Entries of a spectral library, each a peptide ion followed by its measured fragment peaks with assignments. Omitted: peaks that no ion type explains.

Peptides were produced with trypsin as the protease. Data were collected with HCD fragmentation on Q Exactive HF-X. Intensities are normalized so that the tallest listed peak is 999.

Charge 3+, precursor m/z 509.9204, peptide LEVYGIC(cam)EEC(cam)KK
102.06 249 imm. E
129.10 482 y1-H2O
130.09 243 y1-NH3
136.08 982 imm. Y
147.12 459 y1
215.14 999 a2
235.15 418 internal VY-CO
243.14 682 b2
263.14 147 internal VY
320.17 208 internal VYG
427.18 176 y6^2
435.25 148 y3
512.24 328 y8^2
593.77 619 y9^2
643.31 208 y10^2
853.37 612 y6
1023.48 557 y8
Confidence: 0.99

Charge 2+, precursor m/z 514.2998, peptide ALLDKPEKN
133.06 202 y1
157.14 999 a2
185.13 546 b2
227.11 54 internal PE
244.13 74 y4^2
261.16 63 y2
355.20 184 internal KPE
413.73 76 y7-NH3^2
422.24 230 y7^2
478.78 135 y8^2
487.26 277 y4
598.33 136 y5-NH3
615.36 157 y5
730.38 298 y6
843.47 458 y7
Confidence: 0.99

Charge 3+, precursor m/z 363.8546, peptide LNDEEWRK
102.06 301 imm. E
129.10 734 y1-H2O
130.09 596 y1-NH3
147.12 999 y1
303.22 124 y2
374.20 183 y5^2
431.71 511 y6^2
480.22 582 y7-NH3^2
488.74 807 y7^2
489.30 251 y3
618.35 398 y4
747.39 322 y5
Confidence: 0.99

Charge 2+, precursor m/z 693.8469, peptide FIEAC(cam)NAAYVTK
120.08 506 imm. F
129.10 171 y1-H2O
130.09 62 y1-NH3
136.08 116 imm. Y
147.12 131 y1
215.14 70 internal IE-CO
233.17 999 a2
243.14 119 internal IE
248.16 142 y2
261.16 320 b2
347.23 79 y3
390.21 97 b3
510.30 140 y4
581.34 94 y5
766.42 113 y7
926.45 153 y8
997.49 200 y9
1108.52 56 y10-H2O
1126.54 385 y10
Confidence: 0.90

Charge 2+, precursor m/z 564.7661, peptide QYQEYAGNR
101.07 504 a1
136.08 466 imm. Y
175.12 251 y1
264.14 293 a2
274.12 216 b2-H2O
275.11 160 b2-NH3
292.13 154 b2
346.19 338 y3
403.17 383 b3-NH3
417.23 563 y4
555.76 999 precursor-H2O^2
580.29 564 y5
709.34 573 y6
837.40 556 y7
Confidence: 0.99